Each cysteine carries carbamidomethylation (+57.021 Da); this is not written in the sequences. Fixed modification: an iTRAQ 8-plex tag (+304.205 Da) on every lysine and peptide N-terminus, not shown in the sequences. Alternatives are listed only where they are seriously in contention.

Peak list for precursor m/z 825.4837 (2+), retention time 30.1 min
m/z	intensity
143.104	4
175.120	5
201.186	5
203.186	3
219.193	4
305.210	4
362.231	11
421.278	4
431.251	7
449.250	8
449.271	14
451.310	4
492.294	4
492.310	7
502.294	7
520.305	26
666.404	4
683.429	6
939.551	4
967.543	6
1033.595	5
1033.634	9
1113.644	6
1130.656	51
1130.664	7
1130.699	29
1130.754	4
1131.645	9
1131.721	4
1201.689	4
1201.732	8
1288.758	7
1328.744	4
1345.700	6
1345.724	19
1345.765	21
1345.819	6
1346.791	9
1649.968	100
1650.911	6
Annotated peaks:
175.120  y1
683.429  y6
1033.634  y10
1130.664  y11
1201.689  y12
1288.758  y13
362.231  b1
449.271  b2
520.305  b3
967.543  b8
666.404  y6-NH3
1113.644  y11-NH3
431.251  b2-H2O
502.294  b3-H2O
1345.724  b12-NH3
421.278  a2
492.310  a3
1649.968  precursor
Peptide call: GSAPPGPVPQGLIR - 0.90
Modified residues: only the fixed ones
Elemental formula: C67[13C]7H124N21[15N]O20
Calculated mass: 1648.9567 Da
Error: -2.4 ppm
Bond coverage: 6 of 13
Protein: Glutathione-dependent dehydroascorbate reductase (GSTO1, A0ABI7VZB1)
Position in protein: 87-100
Observed mass: 1648.953 Da

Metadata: In terms of species, the sample is from Felis catus. Sample details: time: 7 days post-infection. Proteins were proteolysed with trypsin. Data acquired on TripleTOF 5600.